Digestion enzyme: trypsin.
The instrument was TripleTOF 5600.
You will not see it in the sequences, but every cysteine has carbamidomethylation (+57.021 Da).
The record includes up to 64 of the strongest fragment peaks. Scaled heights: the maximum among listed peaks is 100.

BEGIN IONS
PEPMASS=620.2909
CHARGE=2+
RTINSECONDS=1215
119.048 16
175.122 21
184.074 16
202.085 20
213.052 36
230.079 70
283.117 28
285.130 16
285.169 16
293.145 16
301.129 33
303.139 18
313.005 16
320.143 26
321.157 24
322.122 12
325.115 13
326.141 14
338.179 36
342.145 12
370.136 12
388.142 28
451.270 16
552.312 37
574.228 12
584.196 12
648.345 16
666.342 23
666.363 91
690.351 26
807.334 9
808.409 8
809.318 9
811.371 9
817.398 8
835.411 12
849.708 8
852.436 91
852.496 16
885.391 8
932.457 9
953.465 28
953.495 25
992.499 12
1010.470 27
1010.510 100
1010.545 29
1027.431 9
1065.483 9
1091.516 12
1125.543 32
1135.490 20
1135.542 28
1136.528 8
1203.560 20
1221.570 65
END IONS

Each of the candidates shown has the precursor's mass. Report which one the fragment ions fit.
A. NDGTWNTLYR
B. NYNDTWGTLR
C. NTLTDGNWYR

NDGTWNTLYR, labeled A. For the b and y ions, the match counts are 13 for A, 3 for B and 4 for C.

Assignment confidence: 99%
Ion assignments: 175.12 (y1) | 202.09 (a2) | 213.05 (b2-NH3) | 230.08 (b2) | 301.13 (int WN) | 321.16 (y2-NH3) | 338.18 (y2) | 370.14 (b4-H2O) | 388.14 (b4) | 451.27 (y3) | 552.31 (y4) | 574.23 (b5) | 648.35 (y5-H2O) | 666.36 (y5) | 835.41 (y6-NH3) | 852.44 (y6) | 885.39 (b8-NH3) | 953.50 (y7) | 992.50 (y8-H2O) | 1010.51 (y8) | 1065.48 (b9) | 1125.54 (y9)